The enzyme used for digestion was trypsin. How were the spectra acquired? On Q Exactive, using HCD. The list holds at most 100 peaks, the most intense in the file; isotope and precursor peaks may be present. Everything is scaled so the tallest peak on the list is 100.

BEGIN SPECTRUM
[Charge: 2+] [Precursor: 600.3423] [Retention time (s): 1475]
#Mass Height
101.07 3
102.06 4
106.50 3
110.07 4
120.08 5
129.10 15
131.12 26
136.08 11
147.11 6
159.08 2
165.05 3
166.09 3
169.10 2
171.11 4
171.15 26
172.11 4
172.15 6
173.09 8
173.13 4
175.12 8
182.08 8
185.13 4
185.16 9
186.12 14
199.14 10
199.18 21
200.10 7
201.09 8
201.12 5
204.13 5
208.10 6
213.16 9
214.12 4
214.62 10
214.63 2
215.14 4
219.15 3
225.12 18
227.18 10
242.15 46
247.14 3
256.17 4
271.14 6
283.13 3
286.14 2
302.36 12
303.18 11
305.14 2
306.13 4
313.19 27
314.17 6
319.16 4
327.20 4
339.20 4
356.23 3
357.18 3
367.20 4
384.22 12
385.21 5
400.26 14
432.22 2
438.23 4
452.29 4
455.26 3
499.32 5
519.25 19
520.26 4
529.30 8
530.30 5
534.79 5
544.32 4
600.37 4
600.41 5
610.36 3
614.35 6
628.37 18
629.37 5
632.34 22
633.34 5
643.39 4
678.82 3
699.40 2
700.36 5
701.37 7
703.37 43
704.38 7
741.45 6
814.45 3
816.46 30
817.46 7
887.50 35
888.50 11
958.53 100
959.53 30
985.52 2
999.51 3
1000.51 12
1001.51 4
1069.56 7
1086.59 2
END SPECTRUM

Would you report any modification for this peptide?
No, nothing to report.

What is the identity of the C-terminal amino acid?
Arginine, written R.

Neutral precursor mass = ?
Multiplying (m/z − 1.00728) by 2 gives a neutral mass of 1198.670 Da.

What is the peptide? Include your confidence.
IQAALALSEQR
Probability: 0.99

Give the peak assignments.
175.12 y1
303.18 y2
432.22 y3
519.25 y4
632.34 y5
703.37 y6
816.46 y7
887.50 y8
958.53 y9
1086.59 y10
242.15 b2
313.19 b3
384.22 b4
1069.56 y10-NH3
534.79 y10-H2O++
225.12 b2-NH3
367.20 b4-NH3
356.23 a4
172.11 int(QA-CO)
173.13 int(LS-CO)
185.13 int(AL)
200.10 int(QA)
201.12 int(LS)
256.17 int(AAL)
271.14 int(QAA)
327.20 int(AALA)
101.07 immonium Q
102.06 immonium E
520.26 y4 iso1
633.34 y5 iso1
704.38 y6 iso1
817.46 y7 iso1
888.50 y8 iso1
959.53 y9 iso1

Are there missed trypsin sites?
No missed sites.

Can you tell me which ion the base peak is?
The peak at m/z 958.53 is assigned to y9, which represents the last 9 residues (AALALSEQR), charge 1+.

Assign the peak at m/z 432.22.
The peak at m/z 432.22 is y3: the last 3 residues (EQR), charge 1+.

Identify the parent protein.
Small ribosomal subunit protein uS4 (rpsD, Q5ZYL9), residues 155 to 165.